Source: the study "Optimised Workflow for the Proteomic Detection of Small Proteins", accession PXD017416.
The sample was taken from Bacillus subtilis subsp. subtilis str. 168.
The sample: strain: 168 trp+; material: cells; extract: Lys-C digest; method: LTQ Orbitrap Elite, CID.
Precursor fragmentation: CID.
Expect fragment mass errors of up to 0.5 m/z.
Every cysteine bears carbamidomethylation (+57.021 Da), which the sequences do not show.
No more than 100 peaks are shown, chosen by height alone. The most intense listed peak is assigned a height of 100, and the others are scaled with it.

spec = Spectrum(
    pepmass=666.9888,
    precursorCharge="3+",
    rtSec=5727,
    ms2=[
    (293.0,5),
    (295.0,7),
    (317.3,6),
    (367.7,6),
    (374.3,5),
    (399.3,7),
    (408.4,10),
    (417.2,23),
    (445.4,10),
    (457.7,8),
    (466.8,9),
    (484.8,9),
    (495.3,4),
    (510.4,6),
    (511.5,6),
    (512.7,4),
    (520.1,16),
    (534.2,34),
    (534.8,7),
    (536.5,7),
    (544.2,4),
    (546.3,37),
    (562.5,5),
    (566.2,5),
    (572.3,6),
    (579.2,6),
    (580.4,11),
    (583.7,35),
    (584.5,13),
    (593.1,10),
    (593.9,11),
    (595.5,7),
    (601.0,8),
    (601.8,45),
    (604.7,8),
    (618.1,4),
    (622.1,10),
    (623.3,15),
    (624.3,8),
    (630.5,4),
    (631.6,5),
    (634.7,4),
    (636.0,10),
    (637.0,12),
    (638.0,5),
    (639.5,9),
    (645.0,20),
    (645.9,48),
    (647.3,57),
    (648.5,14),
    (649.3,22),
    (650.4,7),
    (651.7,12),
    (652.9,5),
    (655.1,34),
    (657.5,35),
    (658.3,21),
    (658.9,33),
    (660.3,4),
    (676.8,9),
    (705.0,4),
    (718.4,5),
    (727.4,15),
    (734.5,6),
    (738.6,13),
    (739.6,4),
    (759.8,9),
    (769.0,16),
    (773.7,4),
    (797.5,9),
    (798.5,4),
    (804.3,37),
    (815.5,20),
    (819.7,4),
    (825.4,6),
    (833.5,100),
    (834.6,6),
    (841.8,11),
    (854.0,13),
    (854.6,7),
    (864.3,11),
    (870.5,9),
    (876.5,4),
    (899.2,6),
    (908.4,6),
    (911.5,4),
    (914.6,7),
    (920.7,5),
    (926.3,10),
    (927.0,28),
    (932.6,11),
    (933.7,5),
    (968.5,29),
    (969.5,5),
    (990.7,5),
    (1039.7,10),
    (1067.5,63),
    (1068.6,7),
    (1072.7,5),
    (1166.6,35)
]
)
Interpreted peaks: y3 +GIK = 317.3; y4 +G = 374.3; y5 +A = 445.4; y6 +T = 546.3; y7 +T = 647.3; y8 +W = 833.5; y8^2 = 417.2; y9 +V = 932.6; y9^2 = 466.8; y17^3 = 604.7; b9 = 968.5; b9^2 = 484.8; b10 +V = 1067.5; b10^2 = 534.2; b11 +V = 1166.6; b11^2 = 583.7; b12^2 +W = 676.8; b13^2 +T = 727.4; b16^2 +TAG = 841.8; b17^2 +G = 870.5; b18^2 +I = 927.0; y8-H2O = 815.5; y9-H2O = 914.6; b14-H2O^2 = 769.0; b15-H2O^2 = 804.3; y8+i = 834.6; y9+i = 933.7; b9+i = 969.5; b10+i = 1068.6
Best candidate: [+43.0058]-SGNAHEVDDVVWTTAGGIK
How sure: likely